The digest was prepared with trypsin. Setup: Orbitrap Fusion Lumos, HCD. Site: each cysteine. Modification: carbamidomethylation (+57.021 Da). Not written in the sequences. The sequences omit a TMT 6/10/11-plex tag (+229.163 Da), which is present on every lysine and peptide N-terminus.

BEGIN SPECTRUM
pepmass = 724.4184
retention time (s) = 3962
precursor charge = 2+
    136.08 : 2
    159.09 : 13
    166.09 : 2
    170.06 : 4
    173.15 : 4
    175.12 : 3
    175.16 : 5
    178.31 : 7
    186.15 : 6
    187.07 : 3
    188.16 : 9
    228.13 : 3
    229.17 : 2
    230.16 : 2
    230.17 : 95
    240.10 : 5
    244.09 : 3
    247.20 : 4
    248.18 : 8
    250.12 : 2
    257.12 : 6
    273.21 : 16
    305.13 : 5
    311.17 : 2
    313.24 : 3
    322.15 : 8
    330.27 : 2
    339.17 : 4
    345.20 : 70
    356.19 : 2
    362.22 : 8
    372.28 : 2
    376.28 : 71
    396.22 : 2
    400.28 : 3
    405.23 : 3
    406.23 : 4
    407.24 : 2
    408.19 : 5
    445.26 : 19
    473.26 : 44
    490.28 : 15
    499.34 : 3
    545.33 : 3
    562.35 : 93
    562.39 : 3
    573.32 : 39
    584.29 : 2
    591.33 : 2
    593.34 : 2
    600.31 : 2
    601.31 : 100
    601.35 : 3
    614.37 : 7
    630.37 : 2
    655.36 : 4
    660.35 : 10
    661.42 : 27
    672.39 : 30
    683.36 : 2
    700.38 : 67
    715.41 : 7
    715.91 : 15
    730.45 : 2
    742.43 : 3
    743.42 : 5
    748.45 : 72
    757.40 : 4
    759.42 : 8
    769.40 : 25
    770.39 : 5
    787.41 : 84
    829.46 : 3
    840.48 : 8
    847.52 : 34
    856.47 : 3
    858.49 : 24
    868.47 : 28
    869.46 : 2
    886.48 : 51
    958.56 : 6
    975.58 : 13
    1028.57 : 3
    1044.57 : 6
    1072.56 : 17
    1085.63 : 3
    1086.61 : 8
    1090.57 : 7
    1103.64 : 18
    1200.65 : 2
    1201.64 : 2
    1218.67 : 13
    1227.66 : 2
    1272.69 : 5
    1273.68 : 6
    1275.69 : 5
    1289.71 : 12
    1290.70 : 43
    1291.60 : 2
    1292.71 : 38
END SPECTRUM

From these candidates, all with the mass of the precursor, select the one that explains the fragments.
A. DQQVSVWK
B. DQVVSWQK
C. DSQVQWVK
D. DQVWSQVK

DQQVSVWK, listed as A. b and y ions matched to peaks: 14 for A, 6 for B, 6 for C and 6 for D.

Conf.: 99%
Marked peaks: 376.28 is y1 +K; 562.35 is y2 +W; 661.42 is y3 +V; 748.45 is y4 +S; 847.52 is y5 +V; 975.58 is y6 +Q; 1103.64 is y7 +Q; 345.20 is b1 +D; 473.26 is b2 +Q; 601.31 is b3 +Q; 700.38 is b4 +V; 787.41 is b5 +S; 886.48 is b6 +V; 1072.56 is b7 +W; 545.33 is y2-NH3; 730.45 is y4-H2O; 958.56 is y6-NH3; 1085.63 is y7-H2O; 1086.61 is y7-NH3; 584.29 is b3-NH3; 683.36 is b4-NH3; 769.40 is b5-H2O; 770.39 is b5-NH3; 868.47 is b6-H2O; 869.46 is b6-NH3; 445.26 is a2; 573.32 is a3; 672.39 is a4; 759.42 is a5; 858.49 is a6; 1044.57 is a7; 715.41 is precursor-H2O 2+; 715.91 is precursor-NH3 2+; 228.13 is internal-QV; 257.12 is internal-QQ; 356.19 is internal-QQV; 159.09 is W immonium; 230.17 is tag ion